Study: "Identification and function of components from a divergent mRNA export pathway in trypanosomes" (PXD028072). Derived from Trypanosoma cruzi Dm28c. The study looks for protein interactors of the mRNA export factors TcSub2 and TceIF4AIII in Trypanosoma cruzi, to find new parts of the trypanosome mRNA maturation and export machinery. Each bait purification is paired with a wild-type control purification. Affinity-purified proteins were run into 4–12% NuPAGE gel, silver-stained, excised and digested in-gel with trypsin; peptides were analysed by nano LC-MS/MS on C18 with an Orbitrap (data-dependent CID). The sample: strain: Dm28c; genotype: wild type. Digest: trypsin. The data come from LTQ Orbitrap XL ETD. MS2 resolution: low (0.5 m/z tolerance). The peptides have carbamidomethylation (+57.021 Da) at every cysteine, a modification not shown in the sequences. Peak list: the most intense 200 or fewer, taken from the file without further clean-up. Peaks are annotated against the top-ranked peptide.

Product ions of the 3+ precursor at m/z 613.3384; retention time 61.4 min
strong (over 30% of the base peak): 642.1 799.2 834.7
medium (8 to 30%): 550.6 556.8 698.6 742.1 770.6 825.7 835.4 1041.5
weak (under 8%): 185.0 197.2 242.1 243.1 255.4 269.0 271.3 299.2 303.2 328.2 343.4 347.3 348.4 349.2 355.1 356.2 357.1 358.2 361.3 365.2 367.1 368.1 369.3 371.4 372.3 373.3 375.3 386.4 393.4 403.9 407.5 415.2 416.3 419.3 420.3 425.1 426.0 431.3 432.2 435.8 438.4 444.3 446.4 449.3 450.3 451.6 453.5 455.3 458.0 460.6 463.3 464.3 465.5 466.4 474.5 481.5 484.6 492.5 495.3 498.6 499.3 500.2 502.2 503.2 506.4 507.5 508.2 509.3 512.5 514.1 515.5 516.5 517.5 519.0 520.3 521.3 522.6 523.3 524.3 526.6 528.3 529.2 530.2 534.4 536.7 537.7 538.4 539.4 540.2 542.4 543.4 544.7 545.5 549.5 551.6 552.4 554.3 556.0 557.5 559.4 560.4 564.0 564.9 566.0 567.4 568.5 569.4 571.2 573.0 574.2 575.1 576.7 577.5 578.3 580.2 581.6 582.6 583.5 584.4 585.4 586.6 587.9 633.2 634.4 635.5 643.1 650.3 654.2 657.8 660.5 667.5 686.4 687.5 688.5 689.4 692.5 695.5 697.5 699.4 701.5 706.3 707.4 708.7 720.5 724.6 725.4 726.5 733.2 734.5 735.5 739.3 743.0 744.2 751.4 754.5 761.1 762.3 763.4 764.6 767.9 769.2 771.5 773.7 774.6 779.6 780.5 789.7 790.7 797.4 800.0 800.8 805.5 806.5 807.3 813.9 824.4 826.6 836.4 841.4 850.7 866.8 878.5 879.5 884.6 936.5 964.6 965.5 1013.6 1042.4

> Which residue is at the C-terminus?
The residue is lysine (K).

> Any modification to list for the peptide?
No, none to report.

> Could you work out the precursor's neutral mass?
From (m/z − 1.00728) × 3 we get 1836.993 Da.

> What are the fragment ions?
634.4 y6, 499.3 y9^2 +LIH, 556.0 y10^2 +L, 642.1 y12^2 +GD, 698.6 y13^2 +L, 742.1 y14^2 +S, 770.6 y15^2 +G, 799.2 y16^2 +G, 834.7 y17^2 +A, 556.8 y17^3, 825.7 y17-H2O^2, 538.4 b7-H2O, 635.5 y6 isotope

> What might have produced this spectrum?
GLAGGSLGDLLIHSAELSK (confidence 99%)

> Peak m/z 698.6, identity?
m/z: 698.6 | Ion: y13^2 | Description: the last 13 residues (LGDLLIHSAELSK), charge 2+